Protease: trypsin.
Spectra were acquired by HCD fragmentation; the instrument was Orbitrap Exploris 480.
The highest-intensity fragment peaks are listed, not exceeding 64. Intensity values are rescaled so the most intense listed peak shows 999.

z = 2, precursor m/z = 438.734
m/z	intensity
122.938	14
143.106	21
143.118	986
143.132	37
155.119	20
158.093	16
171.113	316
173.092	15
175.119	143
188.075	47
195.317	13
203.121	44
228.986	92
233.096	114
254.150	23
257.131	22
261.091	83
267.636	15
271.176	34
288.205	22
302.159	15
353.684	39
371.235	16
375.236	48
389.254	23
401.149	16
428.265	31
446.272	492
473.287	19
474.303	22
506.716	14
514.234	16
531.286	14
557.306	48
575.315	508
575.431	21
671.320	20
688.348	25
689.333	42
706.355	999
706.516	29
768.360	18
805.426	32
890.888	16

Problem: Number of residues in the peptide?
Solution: 8 residues.

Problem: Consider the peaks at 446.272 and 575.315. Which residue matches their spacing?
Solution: The spacing comes out at 129.043. That corresponds to glutamate (E), residue mass 129.043.

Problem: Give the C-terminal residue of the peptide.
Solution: Arginine (R).

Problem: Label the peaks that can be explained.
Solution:
ion	m/z
y1	175.119
y2	288.205
y3	389.254
y4	446.272
y5	575.315
y6	706.355
y6^2	353.684
y7	805.426
b2	171.113
b3	302.159
y1-NH3	158.093
y2-NH3	271.176
y3-H2O	371.235
y4-H2O	428.265
y5-H2O	557.306
y6-H2O	688.348
y6-NH3	689.333
a2	143.118
int ME-CO	233.096
int ME	261.091

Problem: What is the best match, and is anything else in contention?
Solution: AVMEGTIR (almost certain)

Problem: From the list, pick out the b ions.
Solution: b2 and b3.

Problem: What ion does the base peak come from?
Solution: For m/z 706.355, the assignment is y6: the last 6 residues (MEGTIR), charge 1+.

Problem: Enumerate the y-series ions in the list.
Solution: y1, y2, y3, y4, y5, y6 and y7.

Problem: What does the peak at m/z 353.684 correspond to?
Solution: The peak at m/z 353.684 belongs to y6^2, i.e. the last 6 residues (MEGTIR), charge 2+.